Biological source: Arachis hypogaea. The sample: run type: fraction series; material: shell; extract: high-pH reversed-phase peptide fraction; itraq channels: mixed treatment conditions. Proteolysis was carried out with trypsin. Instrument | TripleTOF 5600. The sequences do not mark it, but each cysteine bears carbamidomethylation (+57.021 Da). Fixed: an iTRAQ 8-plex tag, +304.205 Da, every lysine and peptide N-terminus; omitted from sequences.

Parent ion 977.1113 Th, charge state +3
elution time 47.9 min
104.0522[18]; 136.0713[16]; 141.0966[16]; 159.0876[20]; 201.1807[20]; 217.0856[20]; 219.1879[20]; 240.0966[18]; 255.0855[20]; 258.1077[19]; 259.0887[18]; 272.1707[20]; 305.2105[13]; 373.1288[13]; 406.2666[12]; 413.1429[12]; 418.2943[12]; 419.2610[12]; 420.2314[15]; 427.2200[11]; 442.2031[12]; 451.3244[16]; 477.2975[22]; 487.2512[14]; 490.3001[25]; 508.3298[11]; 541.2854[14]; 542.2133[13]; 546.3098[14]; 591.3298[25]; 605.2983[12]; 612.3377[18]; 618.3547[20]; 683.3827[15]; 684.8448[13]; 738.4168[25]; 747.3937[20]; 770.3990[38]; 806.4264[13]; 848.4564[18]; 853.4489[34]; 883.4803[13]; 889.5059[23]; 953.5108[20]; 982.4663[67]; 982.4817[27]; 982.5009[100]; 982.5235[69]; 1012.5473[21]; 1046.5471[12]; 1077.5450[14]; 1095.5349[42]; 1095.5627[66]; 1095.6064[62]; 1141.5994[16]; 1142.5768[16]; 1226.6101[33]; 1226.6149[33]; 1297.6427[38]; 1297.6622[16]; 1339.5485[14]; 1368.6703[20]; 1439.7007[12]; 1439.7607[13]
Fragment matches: 104.0522 = immonium M, 258.1077 = y3-NH3, 305.2105 = cleaved tag, 406.2666 = b1, 477.2975 = b2, 591.3298 = b3, 738.4168 = b4, 853.4489 = b5, 982.4817 = b6, 1077.5450 = b7-H2O, 1095.5627 = b7, 1226.6101 = b8, 1297.6427 = b9, 1368.6703 = b10, 1439.7007 = b11
Peptide candidates:
- TANFDELMAAAAAEDGENGDIDEQGA	90%
Monoisotopic mass: 2928.2874 Da
Intensity explained: 26%
Bond coverage: 11 of 25
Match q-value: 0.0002
Source protein: DNA/RNA-binding protein Alba-like domain-containing protein (Ahy_A07g037378, A0A445CIK1)
Position in protein: 106-131
Organism: Arachis hypogaea
Measured neutral mass: 2928.312 Da
Order not shown by the fragments: A12-A26